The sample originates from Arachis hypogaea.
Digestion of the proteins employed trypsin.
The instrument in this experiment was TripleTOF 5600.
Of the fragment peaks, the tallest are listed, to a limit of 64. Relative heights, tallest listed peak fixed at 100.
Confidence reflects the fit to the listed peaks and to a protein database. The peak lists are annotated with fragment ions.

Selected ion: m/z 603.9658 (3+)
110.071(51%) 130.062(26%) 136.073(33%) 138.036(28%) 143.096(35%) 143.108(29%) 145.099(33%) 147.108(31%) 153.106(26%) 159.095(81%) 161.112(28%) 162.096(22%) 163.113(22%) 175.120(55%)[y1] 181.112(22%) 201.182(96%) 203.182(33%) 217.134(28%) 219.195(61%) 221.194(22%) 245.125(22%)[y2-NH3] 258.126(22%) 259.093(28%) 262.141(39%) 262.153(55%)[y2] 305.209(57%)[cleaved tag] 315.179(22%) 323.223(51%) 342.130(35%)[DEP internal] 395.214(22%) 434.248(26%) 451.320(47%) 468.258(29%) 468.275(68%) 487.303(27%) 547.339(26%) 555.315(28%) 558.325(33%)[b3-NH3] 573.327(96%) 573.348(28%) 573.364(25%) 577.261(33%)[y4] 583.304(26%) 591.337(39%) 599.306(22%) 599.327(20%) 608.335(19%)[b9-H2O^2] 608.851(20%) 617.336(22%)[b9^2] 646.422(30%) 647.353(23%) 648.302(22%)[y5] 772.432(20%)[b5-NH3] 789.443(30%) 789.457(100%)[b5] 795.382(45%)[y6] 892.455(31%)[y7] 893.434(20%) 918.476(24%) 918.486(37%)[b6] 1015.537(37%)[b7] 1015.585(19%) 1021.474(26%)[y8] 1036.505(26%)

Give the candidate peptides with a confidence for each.
#1 [iTRAQ8plex]-RGGVDEPFAWESR | 99%

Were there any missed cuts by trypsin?
No cut occurred after R1, so the count is 1.

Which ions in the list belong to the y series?
y1, y2, y4, y5, y6, y7 and y8.

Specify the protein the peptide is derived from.
Ribonuclease (Ahy_A08g041069, A0A445C1J4), residues 55 to 67; the same sequence is also encoded elsewhere (other genes: 1).

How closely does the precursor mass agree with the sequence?
Calculated m/z 603.9777 implies an error of -19.7 ppm.